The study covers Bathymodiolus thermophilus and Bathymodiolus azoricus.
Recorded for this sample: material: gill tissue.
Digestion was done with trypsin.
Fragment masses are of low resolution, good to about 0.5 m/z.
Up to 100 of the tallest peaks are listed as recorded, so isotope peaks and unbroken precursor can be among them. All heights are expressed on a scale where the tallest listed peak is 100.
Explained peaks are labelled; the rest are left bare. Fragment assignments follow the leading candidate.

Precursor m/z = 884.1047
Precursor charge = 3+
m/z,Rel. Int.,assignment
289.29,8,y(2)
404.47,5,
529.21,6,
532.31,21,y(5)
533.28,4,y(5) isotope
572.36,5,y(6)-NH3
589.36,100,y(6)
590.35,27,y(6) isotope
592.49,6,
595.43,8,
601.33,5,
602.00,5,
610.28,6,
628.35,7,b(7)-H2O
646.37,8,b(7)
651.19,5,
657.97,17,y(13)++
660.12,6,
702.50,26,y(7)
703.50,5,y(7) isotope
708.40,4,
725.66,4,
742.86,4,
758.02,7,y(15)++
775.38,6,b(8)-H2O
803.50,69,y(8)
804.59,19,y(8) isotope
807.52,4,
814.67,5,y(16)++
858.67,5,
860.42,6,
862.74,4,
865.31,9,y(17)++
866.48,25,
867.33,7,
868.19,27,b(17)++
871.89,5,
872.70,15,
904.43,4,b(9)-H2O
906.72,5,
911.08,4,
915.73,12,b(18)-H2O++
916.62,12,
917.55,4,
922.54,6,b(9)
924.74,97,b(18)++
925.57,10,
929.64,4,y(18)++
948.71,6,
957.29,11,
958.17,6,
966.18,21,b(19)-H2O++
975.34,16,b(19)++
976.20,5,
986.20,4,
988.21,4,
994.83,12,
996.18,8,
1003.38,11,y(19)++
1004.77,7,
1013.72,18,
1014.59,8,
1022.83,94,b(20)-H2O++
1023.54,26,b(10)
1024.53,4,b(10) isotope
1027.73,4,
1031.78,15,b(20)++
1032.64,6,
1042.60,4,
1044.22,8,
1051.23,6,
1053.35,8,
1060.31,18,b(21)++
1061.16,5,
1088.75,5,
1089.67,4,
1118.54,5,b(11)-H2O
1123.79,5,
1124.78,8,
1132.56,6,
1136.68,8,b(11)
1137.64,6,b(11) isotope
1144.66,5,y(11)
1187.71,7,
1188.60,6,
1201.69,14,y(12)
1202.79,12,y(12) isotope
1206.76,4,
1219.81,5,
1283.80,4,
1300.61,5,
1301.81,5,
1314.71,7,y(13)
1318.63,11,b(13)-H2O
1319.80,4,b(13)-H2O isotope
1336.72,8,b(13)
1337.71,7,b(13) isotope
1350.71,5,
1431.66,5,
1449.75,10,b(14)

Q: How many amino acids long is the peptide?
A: Number of residues: 26.

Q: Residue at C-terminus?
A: Arginine, i.e. R.

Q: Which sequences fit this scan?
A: ESGDGTVFETLSILGNNITIGGADNR
How sure: 0.99
Other contenders: nothing close

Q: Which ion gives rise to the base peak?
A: The identity of the m/z 589.36 peak is y(6): the last 6 residues (GGADNR), charge 1+.

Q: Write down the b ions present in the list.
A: b7, b9, b10, b11, b13, b14, b17, b18, b19, b20 and b21.